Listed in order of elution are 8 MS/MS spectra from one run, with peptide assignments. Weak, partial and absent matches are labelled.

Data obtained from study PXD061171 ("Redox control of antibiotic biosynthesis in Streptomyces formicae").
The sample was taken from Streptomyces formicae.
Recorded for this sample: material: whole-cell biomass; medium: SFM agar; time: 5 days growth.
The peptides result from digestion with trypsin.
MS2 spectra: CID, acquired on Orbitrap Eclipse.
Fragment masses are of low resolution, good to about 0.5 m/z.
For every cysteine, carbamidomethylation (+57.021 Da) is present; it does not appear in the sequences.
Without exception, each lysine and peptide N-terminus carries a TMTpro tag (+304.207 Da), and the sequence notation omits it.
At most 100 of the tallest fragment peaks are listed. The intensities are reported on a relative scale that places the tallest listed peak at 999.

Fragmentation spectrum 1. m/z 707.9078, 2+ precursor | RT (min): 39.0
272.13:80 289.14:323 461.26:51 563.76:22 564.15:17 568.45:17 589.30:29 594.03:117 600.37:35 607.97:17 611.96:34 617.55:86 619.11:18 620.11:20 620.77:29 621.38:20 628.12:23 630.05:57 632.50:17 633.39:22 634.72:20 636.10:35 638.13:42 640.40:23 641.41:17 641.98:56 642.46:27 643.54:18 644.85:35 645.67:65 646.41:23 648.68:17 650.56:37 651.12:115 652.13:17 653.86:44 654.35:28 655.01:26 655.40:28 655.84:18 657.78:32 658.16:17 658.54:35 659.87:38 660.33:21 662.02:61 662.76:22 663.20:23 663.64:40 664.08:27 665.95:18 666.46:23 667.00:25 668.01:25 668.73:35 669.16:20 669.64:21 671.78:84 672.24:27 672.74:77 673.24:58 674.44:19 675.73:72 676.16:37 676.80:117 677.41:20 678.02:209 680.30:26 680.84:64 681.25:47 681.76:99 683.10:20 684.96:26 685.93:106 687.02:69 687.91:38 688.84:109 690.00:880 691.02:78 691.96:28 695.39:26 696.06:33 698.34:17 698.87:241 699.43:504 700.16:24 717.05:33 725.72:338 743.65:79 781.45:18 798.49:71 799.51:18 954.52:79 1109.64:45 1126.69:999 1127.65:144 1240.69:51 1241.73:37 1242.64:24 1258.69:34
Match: RGVPPVTDNR [80%]
Peak annotations: {"b8": 1126.69, "y2": 289.14, "precursor-18^2+": 698.87, "b8 isotope": 1127.65, "b3": 617.55, "y2-17": 272.13, "y9": 954.52, "y7": 798.49, "b1": 461.26, "b9": 1240.69, "b8-17": 1109.64, "b9 isotope": 1241.73, "b3-17": 600.37, "y7 isotope": 799.51}

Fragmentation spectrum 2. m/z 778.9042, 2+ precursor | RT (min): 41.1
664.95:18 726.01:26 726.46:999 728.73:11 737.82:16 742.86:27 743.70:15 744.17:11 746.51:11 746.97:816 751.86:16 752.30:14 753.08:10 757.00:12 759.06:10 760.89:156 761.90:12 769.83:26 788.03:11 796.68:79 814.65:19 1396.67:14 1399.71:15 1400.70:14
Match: SLSGM(+15.99)AATSGAAGR [60%]
Peak annotations: {"b5": 796.68, "precursor-18^2+": 769.83}

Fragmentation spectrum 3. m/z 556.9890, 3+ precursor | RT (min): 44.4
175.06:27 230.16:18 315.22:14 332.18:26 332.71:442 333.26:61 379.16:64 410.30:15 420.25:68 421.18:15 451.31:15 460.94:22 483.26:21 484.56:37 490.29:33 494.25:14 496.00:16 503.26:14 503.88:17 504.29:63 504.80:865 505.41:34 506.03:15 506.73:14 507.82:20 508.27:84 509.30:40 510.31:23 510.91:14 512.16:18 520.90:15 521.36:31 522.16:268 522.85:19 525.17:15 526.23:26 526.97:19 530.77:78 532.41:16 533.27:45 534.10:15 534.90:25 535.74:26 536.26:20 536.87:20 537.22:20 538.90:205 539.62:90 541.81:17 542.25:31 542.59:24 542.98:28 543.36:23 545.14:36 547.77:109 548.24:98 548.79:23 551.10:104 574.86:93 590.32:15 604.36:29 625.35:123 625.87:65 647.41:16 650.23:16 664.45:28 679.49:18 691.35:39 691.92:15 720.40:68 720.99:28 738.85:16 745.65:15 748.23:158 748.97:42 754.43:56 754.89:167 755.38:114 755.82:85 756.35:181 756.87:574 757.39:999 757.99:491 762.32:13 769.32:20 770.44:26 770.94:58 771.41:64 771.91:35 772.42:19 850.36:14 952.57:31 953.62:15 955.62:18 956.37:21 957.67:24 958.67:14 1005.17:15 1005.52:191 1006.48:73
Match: DIAQSADGKR [90%]
Modifications: only the fixed ones
Theoretical neutral mass: 1667.9452 Da
Share of listed intensity explained: 16%
Protein: Ig-like domain repeat protein (KY5_5117, A0A291QFC0)
Peak annotations: {"y3^2+": 332.71, "b7": 1005.52, "b9^2+": 748.23, "y9^2+": 625.35, "precursor-18^3+": 551.10, "b7 isotope": 1006.48, "b1": 420.25, "b3": 604.36, "y3": 664.45, "y1": 175.06, "b1 isotope": 421.18}

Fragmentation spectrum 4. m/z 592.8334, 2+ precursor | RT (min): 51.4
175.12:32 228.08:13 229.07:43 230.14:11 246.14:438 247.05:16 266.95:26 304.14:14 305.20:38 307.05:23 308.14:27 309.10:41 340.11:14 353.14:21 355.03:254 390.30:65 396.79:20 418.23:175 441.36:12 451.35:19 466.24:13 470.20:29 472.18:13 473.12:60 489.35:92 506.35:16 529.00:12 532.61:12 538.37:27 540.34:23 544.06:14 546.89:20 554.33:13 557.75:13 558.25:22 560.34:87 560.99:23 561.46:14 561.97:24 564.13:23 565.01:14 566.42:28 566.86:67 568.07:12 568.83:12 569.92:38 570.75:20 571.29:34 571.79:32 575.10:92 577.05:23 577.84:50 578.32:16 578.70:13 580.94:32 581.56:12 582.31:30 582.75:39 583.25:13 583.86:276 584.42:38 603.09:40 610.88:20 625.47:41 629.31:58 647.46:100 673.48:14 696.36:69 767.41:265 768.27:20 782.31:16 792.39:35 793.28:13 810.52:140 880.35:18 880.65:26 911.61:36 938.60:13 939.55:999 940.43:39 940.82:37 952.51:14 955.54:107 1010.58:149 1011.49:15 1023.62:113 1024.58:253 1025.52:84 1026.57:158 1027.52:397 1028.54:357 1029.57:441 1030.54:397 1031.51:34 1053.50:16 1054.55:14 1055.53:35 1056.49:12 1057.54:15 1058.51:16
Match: LAASYEAR [99%]
Modifications: only the fixed ones
Theoretical neutral mass: 1183.6522 Da
Share of listed intensity explained: 42%
Protein: Regulator of the mannose operon, ManO (KY5_3191c, A0A291Q942)
Peak annotations: {"b6": 939.55, "y2": 246.14, "precursor-18^2+": 583.86, "y7": 767.41, "b1": 418.23, "b7": 1010.58, "b5": 810.52, "b4": 647.46, "b2": 489.35, "b3": 560.34, "y6": 696.36, "a1": 390.30, "y2-17": 229.07, "y5": 625.47, "b6 isotope": 940.43, "b5-18": 792.39, "y1": 175.12, "y4": 538.37, "y7 isotope": 768.27, "b7 isotope": 1011.49, "b5-18 isotope": 793.28}

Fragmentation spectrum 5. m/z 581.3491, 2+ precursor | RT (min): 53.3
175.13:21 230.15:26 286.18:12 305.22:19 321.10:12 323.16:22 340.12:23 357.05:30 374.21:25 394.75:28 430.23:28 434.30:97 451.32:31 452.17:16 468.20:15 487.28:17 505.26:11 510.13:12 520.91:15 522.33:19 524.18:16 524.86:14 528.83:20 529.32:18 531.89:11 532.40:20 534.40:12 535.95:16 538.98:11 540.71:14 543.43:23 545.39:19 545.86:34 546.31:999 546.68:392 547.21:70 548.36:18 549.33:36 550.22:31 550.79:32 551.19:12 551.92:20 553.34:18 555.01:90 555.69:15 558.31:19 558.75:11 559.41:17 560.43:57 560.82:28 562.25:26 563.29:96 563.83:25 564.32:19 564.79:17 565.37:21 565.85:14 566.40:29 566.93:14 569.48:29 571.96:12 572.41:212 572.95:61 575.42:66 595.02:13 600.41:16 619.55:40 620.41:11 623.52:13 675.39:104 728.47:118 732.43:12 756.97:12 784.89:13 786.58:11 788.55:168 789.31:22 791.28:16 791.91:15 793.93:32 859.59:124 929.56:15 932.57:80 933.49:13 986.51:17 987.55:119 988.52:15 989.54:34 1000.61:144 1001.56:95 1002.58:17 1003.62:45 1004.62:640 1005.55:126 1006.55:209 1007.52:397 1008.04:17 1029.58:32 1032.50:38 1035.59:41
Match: EQLLAQR [90%]
Modifications: only the fixed ones
Theoretical neutral mass: 1160.6838 Da
Share of listed intensity explained: 17%
Protein: DNA (cytosine-5-)-methyltransferase (KY5_2570, A0A291Q7R6)
Peak annotations: {"precursor-18^2+": 572.41, "b4": 788.55, "b5": 859.59, "b6": 987.55, "y6": 728.47, "b3": 675.39, "b1": 434.30, "b2": 562.25, "y3": 374.21, "y1": 175.13, "b6 isotope": 988.52}

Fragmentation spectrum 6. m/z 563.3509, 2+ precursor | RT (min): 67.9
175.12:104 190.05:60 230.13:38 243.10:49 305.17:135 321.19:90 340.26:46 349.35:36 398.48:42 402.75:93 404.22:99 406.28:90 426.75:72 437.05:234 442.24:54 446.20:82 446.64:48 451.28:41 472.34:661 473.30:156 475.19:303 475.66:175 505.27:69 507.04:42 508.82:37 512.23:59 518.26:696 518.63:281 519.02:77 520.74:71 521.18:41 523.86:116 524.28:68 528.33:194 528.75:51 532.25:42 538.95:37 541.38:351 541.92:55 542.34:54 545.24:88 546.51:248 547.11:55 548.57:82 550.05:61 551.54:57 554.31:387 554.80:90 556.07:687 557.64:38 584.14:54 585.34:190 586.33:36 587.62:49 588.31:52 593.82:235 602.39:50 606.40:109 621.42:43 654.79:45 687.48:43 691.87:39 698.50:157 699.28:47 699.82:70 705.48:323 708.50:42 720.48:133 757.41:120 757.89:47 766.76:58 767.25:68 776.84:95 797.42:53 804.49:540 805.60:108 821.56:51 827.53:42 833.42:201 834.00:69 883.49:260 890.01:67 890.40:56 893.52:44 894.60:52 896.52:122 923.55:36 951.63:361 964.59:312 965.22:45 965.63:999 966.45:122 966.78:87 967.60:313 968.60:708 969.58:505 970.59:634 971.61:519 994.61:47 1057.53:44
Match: TVTVVFR [90%]
Modifications: only the fixed ones
Theoretical neutral mass: 1124.6878 Da
Share of listed intensity explained: 17%
Protein: DUF3558 domain-containing protein (KY5_4573c, A0A291QD14)
Peak annotations: {"b5": 804.49, "precursor-18^2+": 554.31, "b6": 951.63, "b4": 705.48, "y2-17": 305.17, "y6": 720.48, "b3": 606.40, "b5 isotope": 805.60, "y1": 175.12, "y3-17": 404.22, "b1": 406.28, "b2": 505.27, "b3-18": 588.31, "y5": 621.42, "b4-18": 687.48}

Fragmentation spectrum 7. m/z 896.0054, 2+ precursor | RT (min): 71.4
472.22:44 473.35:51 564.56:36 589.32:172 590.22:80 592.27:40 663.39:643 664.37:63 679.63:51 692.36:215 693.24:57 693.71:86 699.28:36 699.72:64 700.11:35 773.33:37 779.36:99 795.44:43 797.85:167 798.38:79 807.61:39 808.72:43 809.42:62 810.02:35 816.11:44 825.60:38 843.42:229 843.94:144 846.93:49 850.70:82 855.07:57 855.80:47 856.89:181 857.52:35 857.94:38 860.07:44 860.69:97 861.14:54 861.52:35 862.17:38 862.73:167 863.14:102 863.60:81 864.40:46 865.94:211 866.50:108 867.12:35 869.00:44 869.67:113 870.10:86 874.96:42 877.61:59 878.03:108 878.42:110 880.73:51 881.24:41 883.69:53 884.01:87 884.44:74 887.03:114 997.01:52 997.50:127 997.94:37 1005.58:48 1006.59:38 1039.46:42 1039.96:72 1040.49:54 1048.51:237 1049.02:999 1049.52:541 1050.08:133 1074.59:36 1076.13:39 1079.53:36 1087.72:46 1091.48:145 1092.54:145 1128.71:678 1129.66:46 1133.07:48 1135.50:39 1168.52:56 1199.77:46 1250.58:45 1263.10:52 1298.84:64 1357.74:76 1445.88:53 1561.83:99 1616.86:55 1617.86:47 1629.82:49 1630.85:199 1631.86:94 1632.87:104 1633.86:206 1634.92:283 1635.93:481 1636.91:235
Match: EKFDAVFGGGR [90%]
Modifications: only the fixed ones
Theoretical neutral mass: 1789.9972 Da
Share of listed intensity explained: 18%
Protein: Sulfate adenylyltransferase subunit 2 (KY5_6343c, A0A291QI17)
Peak annotations: {"b4": 1128.71, "y7": 663.39, "precursor-18^2+": 887.03, "b2": 866.50, "y10": 1357.74, "b6": 1298.84, "y7 isotope": 664.37, "b10": 1616.86, "b7": 1445.88, "b10 isotope": 1617.86, "b4 isotope": 1129.66, "b5": 1199.77, "y6": 592.27}

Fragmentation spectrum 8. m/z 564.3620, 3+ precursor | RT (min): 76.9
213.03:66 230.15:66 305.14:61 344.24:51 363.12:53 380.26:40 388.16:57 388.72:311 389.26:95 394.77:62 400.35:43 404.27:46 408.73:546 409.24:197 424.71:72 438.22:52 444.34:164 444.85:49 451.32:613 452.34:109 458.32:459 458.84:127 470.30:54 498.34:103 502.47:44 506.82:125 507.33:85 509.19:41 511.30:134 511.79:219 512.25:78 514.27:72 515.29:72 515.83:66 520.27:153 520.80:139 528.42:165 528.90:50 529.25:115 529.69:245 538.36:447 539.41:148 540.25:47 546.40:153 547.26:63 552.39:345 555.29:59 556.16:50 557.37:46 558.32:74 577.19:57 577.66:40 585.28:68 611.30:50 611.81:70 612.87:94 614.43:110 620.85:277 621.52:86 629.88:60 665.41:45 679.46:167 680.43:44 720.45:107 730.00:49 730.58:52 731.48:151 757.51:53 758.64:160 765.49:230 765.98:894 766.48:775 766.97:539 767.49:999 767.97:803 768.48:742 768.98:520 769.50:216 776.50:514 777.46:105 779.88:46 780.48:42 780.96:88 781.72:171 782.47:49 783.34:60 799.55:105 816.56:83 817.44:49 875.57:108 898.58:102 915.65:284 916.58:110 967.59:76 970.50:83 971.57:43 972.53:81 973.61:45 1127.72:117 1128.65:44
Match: RLLEVPDLK [99%]
Modifications: only the fixed ones
Theoretical neutral mass: 1690.0638 Da
Share of listed intensity explained: 25%
Protein: cysteine desulfurase (KY5_1842c, A0A291Q4Z5)
Peak annotations: {"y1": 451.32, "b4^2+": 408.73, "y4": 776.50, "b5^2+": 458.32, "y4^2+": 388.72, "b5": 915.65, "b8^2+": 620.85, "y3": 679.46, "a2 or y2-18": 546.40, "b6^2+": 506.82, "b7": 1127.72, "b5 isotope": 916.58, "y1 isotope": 452.34, "y5": 875.57, "y4 isotope": 777.46, "b4": 816.56, "b4 isotope": 817.44, "y3 isotope": 680.43, "b7 isotope": 1128.65}